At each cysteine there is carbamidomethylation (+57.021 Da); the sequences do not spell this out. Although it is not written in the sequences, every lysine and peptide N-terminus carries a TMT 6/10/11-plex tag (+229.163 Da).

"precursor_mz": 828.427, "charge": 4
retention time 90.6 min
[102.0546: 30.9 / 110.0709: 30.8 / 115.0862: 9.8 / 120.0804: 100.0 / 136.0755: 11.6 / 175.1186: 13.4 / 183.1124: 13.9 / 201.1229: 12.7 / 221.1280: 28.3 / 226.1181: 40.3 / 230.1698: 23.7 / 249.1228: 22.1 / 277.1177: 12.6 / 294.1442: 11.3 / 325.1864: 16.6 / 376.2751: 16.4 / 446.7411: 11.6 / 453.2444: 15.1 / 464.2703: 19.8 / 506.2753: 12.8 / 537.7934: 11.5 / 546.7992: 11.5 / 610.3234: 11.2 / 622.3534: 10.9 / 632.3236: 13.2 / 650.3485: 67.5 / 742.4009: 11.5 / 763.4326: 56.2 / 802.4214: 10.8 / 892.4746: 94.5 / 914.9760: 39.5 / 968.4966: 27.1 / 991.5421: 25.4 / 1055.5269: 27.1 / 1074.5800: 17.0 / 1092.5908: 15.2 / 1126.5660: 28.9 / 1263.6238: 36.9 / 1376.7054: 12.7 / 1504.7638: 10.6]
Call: FSWIEVTFENPQVQIHASPEHVVMTR (near certain)
Molecular formula: C148[13C]4H229N38[15N]O42S | Calculated mass: 3309.6808 Da | Bonds covered: 17 of 25 | Source protein: Inter-alpha-trypsin inhibitor heavy chain H4 (ITIH4, Q3T052) | Location: 766-791 | Stretches of unproven order: F1-S2, F8-N10, P11-Q12, P19-E20, H21-V22, V23-T25
Identified fragments:
[102.0546: 30.9 "immonium E" / 110.0709: 30.8 "immonium H" / 115.0862: 9.8 "unassigned" / 120.0804: 100.0 "immonium F" / 136.0755: 11.6 "unassigned" / 175.1186: 13.4 "y1" / 183.1124: 13.9 "internal VT-H2O" / 201.1229: 12.7 "internal VT" / 221.1280: 28.3 "internal TF-CO" / 226.1181: 40.3 "internal PQ" / 230.1698: 23.7 "tag ion" / 249.1228: 22.1 "internal TF" / 277.1177: 12.6 "internal FE" / 294.1442: 11.3 "unassigned" / 325.1864: 16.6 "internal PQV" / 376.2751: 16.4 "unassigned" / 446.7411: 11.6 "unassigned" / 453.2444: 15.1 "internal PQVQ" / 464.2703: 19.8 "b2" / 506.2753: 12.8 "y4" / 537.7934: 11.5 "unassigned" / 546.7992: 11.5 "unassigned" / 610.3234: 11.2 "y16+++" / 622.3534: 10.9 "a3" / 632.3236: 13.2 "unassigned" / 650.3485: 67.5 "b3" / 742.4009: 11.5 "y6" / 763.4326: 56.2 "b4" / 802.4214: 10.8 "y14++" / 892.4746: 94.5 "b5" / 914.9760: 39.5 "y16++" / 968.4966: 27.1 "y8" / 991.5421: 25.4 "b6" / 1055.5269: 27.1 "y9" / 1074.5800: 17.0 "b7-H2O" / 1092.5908: 15.2 "b7" / 1126.5660: 28.9 "y10" / 1263.6238: 36.9 "y11" / 1376.7054: 12.7 "y12" / 1504.7638: 10.6 "y13"]

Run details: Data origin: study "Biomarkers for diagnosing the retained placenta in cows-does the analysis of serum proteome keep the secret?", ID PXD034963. Material from Bos taurus was analysed. The sample: material: serum; time: 12-24 h after calving; mixed groups: retained placenta and physiologic puerperium samples plus pooled internal standard. For digestion, trypsin was used. MS/MS acquired on Q Exactive.